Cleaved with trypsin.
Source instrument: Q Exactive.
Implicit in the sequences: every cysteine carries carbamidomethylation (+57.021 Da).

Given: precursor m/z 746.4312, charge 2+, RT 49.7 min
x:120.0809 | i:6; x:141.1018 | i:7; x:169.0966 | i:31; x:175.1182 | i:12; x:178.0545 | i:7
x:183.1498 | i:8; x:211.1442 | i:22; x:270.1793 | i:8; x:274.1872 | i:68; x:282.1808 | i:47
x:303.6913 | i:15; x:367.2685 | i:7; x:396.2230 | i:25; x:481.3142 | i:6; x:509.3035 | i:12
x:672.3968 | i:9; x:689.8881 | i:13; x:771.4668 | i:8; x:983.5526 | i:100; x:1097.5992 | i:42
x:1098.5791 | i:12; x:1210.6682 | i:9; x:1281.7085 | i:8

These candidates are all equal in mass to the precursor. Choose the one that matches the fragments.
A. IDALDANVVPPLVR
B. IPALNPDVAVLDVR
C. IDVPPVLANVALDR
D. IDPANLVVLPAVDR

Option B. b and y ion matches: 3 for A, 12 for B, 2 for C and 2 for D.

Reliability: confident, 99%
Identified fragments:
- y9, 983.5526
- y2, 274.1872
- b3, 282.1808
- y10, 1097.5992
- int. PA, 169.0966
- int. PALN, 396.2230
- b2, 211.1442
- y13 2+, 689.8881
- b5, 509.3035
- y1, 175.1182
- y11, 1210.6682
- y6, 672.3968
- y12, 1281.7085
- a2, 183.1498
- int. VAV, 270.1793
- y7, 771.4668
- int. PA-CO, 141.1018
- a5, 481.3142